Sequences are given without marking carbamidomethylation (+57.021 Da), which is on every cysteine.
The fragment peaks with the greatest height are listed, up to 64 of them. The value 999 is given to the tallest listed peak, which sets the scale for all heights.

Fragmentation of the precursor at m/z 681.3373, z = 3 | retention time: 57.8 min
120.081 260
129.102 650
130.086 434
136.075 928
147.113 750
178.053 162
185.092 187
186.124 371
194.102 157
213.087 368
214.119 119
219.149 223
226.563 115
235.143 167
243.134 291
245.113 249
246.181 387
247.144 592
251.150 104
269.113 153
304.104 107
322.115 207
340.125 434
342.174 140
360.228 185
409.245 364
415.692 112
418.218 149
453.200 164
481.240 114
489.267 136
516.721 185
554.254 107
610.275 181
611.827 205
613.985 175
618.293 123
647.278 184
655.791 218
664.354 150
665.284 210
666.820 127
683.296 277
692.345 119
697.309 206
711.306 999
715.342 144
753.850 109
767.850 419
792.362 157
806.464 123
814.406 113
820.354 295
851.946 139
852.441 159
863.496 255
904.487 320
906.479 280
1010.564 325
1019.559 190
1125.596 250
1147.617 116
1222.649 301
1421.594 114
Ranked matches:
1. DSHLTEHPDFGGQLVYVK | 99%
Modifications: none
Bonds covered: 15 of 17
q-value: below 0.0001
From protein: sucrose-phosphate synthase (Ferpe_0508, H9UAV3)
Position in protein: 23-40
Taxon: Fervidobacterium pennivorans
Neutral mass: 2040.990 Da
Fragment assignments: 147.113: y_1, 246.181: y_2, 409.245: y_3, 806.464: y_7, 863.496: y_8, 1010.564: y_9, 1125.596: y_10, 1222.649: y_11, 611.827: y_11²⁺, 851.946: y_15²⁺, 613.985: y_16³⁺, 340.125: b_3, 554.254: b_5, 683.296: b_6, 820.354: b_7, 516.721: b_9²⁺, 647.278: b_12²⁺, 1421.594: b_13, 711.306: b_13²⁺, 767.850: b_14²⁺, 129.102: y_1-H2O, 130.086: y_1-NH3, 322.115: b_3-H2O, 665.284: b_6-H2O, 792.362: a_7, 185.092: internal-PD-CO, 213.087: internal-PD, 251.150: internal-HL, 481.240: internal-HLTE, 120.081: immonium F, 136.075: immonium Y, 852.441: y_15²⁺ iso1

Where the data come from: Species of origin: Fervidobacterium pennivorans DSM 9078. The sample: strain: DSM 9078; genome: CP003260. The enzyme used for digestion was trypsin. Mass spectrometer: Orbitrap Exploris 480.